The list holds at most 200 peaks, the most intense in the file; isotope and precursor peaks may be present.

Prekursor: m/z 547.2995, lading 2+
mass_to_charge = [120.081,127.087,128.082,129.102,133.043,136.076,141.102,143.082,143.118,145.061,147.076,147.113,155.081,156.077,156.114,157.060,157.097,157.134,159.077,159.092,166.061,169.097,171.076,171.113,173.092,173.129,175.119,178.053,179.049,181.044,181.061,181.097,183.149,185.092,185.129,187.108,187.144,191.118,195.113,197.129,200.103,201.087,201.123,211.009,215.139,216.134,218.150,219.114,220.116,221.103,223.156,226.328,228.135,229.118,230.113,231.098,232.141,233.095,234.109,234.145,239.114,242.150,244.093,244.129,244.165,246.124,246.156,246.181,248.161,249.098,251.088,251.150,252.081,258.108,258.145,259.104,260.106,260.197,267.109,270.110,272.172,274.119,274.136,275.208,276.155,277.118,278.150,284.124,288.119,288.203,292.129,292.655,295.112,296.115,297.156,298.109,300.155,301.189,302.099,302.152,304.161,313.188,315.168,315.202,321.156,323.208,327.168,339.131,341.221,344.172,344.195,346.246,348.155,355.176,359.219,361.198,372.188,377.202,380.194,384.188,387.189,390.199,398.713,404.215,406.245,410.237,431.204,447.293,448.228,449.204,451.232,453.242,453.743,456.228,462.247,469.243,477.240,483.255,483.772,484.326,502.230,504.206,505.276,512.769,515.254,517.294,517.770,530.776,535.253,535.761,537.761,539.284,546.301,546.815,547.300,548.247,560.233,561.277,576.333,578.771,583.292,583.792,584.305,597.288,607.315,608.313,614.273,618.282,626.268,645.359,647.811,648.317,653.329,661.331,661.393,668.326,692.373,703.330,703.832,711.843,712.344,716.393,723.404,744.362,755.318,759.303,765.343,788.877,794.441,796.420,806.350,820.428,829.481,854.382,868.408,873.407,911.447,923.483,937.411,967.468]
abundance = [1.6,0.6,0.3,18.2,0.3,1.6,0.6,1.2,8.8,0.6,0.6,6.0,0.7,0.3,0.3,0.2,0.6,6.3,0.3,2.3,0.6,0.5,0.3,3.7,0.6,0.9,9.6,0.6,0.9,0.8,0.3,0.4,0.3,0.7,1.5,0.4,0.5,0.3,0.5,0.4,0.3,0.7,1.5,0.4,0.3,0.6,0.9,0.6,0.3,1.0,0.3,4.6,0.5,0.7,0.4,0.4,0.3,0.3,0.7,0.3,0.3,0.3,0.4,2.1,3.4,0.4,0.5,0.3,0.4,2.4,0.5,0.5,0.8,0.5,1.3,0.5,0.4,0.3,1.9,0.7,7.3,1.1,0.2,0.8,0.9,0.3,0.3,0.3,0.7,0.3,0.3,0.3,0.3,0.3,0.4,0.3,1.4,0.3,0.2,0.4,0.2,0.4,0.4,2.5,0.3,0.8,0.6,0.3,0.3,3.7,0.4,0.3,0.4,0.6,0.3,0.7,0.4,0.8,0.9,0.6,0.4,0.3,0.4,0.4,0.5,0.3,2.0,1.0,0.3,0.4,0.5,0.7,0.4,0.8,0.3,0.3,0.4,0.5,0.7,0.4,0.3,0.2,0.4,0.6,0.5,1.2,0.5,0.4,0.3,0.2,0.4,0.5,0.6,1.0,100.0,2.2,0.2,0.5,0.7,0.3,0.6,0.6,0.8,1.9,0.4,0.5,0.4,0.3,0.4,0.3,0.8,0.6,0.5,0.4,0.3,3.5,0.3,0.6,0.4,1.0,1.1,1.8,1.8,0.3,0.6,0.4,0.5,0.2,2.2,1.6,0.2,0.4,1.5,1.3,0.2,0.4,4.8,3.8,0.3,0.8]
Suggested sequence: AVEAFETAKK (99%)
Calculated monoisotopic mass: 1092.5815 Da | Matched intensity: 50% | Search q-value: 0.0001
Peak assignments: immonium F at 120.08 | y1-H2O at 129.10 | a2 at 143.12 | y1 at 147.11 | b2 at 171.11 | y2 at 275.21 | b3 at 300.16 | y3 at 346.25 | y4 at 447.29 | y8-H2O²⁺ at 453.24 | y8-H2O²⁺+i at 453.74 | y8²⁺ at 462.25 | p²⁺ at 547.30 | y5 at 576.33 | y6 at 723.40 | y7 at 794.44 | y8 at 923.48

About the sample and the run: The sample derives from Rattus norvegicus. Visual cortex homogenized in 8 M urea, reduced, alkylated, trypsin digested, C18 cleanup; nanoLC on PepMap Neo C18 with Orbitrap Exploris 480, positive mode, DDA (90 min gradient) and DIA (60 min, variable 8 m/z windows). Sample conditions: strain: Brown Norway; material: visual cortex. Digestion enzyme: trypsin. Note that the instrument was Orbitrap Exploris 480.